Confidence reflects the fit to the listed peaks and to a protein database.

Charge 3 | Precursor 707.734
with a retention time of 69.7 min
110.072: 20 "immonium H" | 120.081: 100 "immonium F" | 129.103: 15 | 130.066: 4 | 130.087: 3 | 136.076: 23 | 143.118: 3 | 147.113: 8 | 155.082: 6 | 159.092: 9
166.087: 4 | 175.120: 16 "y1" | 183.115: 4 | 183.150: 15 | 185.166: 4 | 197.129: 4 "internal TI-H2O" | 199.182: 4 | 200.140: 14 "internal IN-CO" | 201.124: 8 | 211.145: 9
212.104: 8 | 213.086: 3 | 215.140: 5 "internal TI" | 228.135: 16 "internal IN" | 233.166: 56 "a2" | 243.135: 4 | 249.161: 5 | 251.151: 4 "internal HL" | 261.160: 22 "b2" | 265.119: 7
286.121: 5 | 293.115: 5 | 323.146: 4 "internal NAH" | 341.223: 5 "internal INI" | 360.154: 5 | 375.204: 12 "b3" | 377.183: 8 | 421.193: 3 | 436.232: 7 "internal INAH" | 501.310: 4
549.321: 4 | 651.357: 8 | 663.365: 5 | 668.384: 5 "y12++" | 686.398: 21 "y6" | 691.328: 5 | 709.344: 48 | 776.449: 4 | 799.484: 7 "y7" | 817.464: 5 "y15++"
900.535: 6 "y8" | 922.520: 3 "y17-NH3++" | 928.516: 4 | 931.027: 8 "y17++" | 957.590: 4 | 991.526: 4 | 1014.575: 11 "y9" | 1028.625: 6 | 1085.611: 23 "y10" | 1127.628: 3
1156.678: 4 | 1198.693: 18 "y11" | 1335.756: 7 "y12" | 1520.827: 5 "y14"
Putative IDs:
- FINIINAHLANTIGNLLNR	confident
Modified residues: none | Chemical formula: C95H157N29O26 | Calculated monoisotopic mass: 2120.1855 Da | Share of listed intensity explained: 60% | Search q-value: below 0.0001 | Observed mass: 2120.180 Da

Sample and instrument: Proteolysis: trypsin. MS/MS fragmentation: HCD.